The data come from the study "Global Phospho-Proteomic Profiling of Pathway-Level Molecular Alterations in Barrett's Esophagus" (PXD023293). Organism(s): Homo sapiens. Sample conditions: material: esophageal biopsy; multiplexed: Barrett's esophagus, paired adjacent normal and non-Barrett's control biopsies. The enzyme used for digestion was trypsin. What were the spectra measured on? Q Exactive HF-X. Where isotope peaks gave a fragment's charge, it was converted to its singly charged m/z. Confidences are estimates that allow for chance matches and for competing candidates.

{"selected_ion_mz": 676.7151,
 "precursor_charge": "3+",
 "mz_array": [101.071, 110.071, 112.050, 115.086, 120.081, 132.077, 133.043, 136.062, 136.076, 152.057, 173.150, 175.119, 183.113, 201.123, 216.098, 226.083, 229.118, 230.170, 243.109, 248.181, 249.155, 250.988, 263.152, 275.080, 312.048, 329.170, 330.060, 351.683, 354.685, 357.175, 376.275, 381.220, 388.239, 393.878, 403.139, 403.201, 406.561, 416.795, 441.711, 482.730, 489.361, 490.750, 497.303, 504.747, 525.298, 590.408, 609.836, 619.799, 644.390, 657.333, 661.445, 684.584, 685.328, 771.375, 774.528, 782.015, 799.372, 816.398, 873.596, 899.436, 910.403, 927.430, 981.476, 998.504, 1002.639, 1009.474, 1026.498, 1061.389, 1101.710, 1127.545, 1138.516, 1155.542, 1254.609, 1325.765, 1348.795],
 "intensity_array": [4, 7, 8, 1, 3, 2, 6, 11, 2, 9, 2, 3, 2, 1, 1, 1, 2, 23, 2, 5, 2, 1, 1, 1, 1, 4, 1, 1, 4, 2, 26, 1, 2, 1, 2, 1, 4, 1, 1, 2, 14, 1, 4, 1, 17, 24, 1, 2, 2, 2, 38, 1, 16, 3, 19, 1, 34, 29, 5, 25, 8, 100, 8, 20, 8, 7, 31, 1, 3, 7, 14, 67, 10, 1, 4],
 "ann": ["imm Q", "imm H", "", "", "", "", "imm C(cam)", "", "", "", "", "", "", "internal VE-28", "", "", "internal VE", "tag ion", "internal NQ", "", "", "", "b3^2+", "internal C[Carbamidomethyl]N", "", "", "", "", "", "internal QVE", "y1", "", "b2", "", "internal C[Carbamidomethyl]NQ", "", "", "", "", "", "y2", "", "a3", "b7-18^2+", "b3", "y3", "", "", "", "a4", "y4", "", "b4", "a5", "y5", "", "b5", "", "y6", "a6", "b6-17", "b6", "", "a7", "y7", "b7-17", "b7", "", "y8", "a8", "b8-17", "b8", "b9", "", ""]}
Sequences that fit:
1) [TMT6plex]-GTHC[Carbamidomethyl]NQVEVIATLK[TMT6plex] | secure, 99%
Modified residues: a TMT 6/10/11-plex tag on the N-terminus, carbamidomethylation on C4 and a TMT 6/10/11-plex tag on K14
Error: -0.2 ppm
Share of listed intensity explained: 81%
Protein: Platelet basic protein (PPBP, P02775)
Location: 86-99
Protein's organism: Homo sapiens
Observed mass: 2027.123 Da
Order taken from the database: G1-T2